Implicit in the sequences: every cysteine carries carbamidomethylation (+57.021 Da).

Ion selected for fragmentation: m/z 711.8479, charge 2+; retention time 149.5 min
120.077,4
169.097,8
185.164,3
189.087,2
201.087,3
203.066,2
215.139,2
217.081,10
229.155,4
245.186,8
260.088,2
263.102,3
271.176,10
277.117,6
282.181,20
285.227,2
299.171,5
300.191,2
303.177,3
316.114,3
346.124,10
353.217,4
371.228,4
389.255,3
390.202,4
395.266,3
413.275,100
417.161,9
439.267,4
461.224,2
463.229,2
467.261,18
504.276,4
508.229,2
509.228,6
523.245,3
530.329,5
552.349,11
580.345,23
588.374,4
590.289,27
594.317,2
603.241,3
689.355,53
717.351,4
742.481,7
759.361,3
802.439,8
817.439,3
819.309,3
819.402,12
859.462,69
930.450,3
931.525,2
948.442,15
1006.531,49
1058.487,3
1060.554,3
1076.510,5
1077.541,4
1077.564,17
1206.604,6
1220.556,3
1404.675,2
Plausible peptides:
- TDEAFGIVGTEGAR, secure, 99%
PTMs: none | Monoisotopic mass: 1421.6787 Da | Share of listed intensity explained: 44% | Cleavages seen: 8 of 13 | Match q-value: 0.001 | From protein: Mercuric reductase (APY09_05900, A0A0V8RSJ4) | Location: 69-82
Identified fragments: y9 859.462 | y7 689.355 | y10 1006.531 | y6 590.289 | y11 1077.564 | b3 346.124 | b2 217.081 | b4 417.161 | y8 802.439 | y12 1206.604 | int IVGT 371.228 | y3 303.177 | int DEA 316.114 | int EA 201.087 | b6-H2O 603.241 | a2 189.087

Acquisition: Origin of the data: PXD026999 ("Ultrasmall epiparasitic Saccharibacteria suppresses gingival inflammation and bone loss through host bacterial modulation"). The specimen is from Schaalia odontolytica. The study asks how association with the ultrasmall epibiont Saccharibacteria (TM7) changes its host bacterium Schaalia odontolytica XH001 and its ability to induce periodontal inflammation. Cell wall proteomes of XH001 cultures with and without the TM7 epibiont (5 biological replicates each) were compared by nanoLC-MS/MS. Sample details: material: cell wall; medium: brain heart infusion (BHI) broth; time: 24 h growth; extract: mutanolysin-released cell wall proteins. Digest: trypsin. Tandem mass spectra were obtained on Orbitrap Fusion.